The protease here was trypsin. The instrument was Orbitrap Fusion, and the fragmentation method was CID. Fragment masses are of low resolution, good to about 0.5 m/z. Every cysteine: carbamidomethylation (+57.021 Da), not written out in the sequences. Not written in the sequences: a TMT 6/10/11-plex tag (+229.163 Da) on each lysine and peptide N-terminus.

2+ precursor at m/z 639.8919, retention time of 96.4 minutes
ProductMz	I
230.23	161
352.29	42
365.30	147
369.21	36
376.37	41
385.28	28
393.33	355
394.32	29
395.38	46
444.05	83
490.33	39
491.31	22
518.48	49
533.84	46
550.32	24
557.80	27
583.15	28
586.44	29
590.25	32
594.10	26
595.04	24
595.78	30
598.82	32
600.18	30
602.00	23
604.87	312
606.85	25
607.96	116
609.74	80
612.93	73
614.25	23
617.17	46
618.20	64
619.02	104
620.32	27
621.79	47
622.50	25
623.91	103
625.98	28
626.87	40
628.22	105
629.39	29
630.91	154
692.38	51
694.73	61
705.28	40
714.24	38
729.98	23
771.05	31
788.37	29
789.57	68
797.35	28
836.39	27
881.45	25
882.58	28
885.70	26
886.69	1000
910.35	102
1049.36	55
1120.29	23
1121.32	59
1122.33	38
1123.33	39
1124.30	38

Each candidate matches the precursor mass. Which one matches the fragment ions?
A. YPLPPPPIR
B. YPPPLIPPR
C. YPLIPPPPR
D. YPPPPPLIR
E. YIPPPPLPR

Candidate B. The b and y ion matches total 8 for A, 11 for B, 8 for C, 8 for D and 5 for E.

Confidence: secure, 99%
Marked peaks: 886.69: y8, 393.33: b1, 630.91: precursor-H2O++, 365.30: a1, 910.35: b6, 444.05: y8++, 789.57: y7, 692.38: y6, 352.29: y3-NH3, 490.33: b2, 369.21: y3, 394.32: b1 isotope